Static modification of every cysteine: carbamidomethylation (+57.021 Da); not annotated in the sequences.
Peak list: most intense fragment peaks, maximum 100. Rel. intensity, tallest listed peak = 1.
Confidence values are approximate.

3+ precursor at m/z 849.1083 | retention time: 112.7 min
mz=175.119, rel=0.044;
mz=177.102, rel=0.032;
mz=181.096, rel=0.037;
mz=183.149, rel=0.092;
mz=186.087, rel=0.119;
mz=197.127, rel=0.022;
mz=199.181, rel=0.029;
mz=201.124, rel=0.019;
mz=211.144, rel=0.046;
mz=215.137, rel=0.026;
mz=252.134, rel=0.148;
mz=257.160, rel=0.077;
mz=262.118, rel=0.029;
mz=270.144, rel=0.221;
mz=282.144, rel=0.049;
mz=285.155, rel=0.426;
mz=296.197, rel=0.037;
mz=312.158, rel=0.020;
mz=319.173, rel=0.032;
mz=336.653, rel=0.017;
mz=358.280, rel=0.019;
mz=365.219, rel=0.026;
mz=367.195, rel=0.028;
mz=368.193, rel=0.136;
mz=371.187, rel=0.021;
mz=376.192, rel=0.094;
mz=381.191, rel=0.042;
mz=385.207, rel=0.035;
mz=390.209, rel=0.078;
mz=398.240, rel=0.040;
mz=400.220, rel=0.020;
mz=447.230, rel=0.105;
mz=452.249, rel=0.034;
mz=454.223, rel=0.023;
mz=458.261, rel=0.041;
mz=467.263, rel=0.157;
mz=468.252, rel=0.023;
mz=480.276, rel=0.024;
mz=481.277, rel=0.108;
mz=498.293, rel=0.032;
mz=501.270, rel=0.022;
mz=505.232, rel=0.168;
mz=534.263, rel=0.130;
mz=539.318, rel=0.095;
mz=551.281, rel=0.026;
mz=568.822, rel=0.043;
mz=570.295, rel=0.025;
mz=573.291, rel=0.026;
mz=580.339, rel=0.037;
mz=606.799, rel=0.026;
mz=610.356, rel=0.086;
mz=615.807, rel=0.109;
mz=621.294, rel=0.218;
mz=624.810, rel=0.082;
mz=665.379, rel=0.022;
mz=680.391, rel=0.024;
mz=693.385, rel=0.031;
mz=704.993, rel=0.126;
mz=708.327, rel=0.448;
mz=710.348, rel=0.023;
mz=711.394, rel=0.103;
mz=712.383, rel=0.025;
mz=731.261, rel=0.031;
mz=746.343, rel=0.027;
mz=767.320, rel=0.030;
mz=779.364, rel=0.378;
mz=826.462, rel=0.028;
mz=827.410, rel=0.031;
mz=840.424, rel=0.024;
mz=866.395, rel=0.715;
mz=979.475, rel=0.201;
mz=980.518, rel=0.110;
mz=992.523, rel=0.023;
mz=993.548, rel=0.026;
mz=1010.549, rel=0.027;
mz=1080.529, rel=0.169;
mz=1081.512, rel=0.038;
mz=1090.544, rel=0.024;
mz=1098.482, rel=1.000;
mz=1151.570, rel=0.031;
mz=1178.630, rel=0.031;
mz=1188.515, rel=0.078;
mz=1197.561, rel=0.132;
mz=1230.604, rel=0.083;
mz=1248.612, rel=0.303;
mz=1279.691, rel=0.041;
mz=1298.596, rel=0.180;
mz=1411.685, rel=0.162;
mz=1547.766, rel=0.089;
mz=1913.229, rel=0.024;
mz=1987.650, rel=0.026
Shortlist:
1) SSLPISLQATPTTPATLSASSSAGGSR | 0.99
Formula: C106H181N31O41 | Calculated mass: 2544.3031 Da | Matched intensity: 49% | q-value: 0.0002 | Organism: Mus musculus | Order not fixed by the main ion series: S1-P4, S6-Q8, A9-T10, P11-T13, G25-S26
Annotated peaks: 866.395 y10, 708.327 y8, 779.364 y9, 1248.612 y14, 270.144 b3-H2O, 621.294 y7, 979.475 y11, 1080.529 y12, 534.263 y6, 186.087 AGG internal, 615.807 y14-H2O^2, 447.230 y5, 539.318 PISLQ internal, 376.192 y4, 183.149 LP-CO internal, 1547.766 y17, 610.356 PISLQA internal, 1230.604 y14-H2O, 624.810 y14^2, 211.144 LP internal, 175.119 y1, 1279.691 b13-H2O, 385.207 b4, 319.173 y3, 498.293 b5, 1178.630 b12-H2O, 1151.570 y13, 826.462 b8, 367.195 b4-H2O, 215.137 TL internal, 680.391 b7-H2O, 480.276 b5-H2O, 197.127 TL-H2O internal, 400.220 SLQA internal, 201.124 SL internal

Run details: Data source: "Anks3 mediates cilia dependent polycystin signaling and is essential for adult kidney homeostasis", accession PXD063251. The specimen is from Mus musculus. Sample conditions: strain: Pkd1 flox/flox; Pax8rtTA; TetOCre; material: primary kidney cell culture; extract: anti-Anks3 immunoprecipitate, 75 kDa gel band. Proteins were cut into peptides with trypsin. The mass spectrometer used for acquisition was Q Exactive Plus.